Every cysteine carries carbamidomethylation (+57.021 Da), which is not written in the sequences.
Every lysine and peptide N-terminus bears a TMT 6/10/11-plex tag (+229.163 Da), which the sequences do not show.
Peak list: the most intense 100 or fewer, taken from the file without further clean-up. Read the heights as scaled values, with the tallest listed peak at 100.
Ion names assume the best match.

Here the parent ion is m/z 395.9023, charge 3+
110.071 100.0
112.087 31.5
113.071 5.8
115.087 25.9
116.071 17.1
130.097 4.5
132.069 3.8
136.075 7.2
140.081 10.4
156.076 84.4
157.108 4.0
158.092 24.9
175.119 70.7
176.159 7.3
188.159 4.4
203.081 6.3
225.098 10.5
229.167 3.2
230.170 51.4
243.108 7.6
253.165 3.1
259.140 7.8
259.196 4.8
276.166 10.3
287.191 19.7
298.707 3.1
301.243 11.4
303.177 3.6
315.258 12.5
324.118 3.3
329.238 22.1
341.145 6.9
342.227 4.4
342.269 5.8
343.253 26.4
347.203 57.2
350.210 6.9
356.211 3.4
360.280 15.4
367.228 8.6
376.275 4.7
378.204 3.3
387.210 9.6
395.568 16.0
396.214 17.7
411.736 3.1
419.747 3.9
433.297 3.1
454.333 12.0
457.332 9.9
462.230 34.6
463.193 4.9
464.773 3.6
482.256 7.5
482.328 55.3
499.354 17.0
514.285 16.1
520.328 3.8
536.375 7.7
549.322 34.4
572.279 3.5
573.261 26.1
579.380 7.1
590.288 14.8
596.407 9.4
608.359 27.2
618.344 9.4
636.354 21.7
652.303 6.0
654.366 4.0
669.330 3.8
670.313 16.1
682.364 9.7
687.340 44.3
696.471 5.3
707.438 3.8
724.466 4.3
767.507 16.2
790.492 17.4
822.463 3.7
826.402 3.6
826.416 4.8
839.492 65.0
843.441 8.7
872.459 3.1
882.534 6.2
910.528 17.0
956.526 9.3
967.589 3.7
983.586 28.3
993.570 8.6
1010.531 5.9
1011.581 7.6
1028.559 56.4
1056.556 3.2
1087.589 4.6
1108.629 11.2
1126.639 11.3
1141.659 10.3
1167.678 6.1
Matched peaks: 112.087 immonium R-NH3, 157.108 y1-H2O, 158.092 y1-NH3, 175.119 y1, 230.170 tag ion, 259.140 y2-NH3, 276.166 y2, 298.707 b3++, 315.258 a1, 341.145 int PQD, 343.253 b1, 347.203 y3, 411.736 b5-NH3++, 462.230 y4, 482.328 b2-NH3, 499.354 b2, 572.279 y5-H2O, 573.261 y5-NH3, 579.380 b3-NH3, 590.288 y5, 596.407 b3, 669.330 y6-H2O, 670.313 y6-NH3, 687.340 y6, 696.471 a4, 707.438 b4-NH3, 724.466 b4, 822.463 b5-NH3, 826.416 y7-NH3, 839.492 b5, 843.441 y7, 882.534 a6, 910.528 b6, 983.586 a7, 993.570 b7-H2O, 1011.581 b7
Leading candidate: IRPQDATR - 0.99
Precursor error: +1.9 ppm | Intensity explained: 47% | Protein: Aminopeptidase (NEMVEDRAFT_v1g179195, A7RL33) | Position in protein: 840-847 | Taxon: Nematostella vectensis | Order taken from the database: none

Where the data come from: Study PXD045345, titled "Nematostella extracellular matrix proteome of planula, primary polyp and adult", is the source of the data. The sample derives from Nematostella vectensis. Experimental condition: material: decellularized mesoglea (extracellular matrix). Peptides were generated by digestion with trypsin. Instrument: Q Exactive.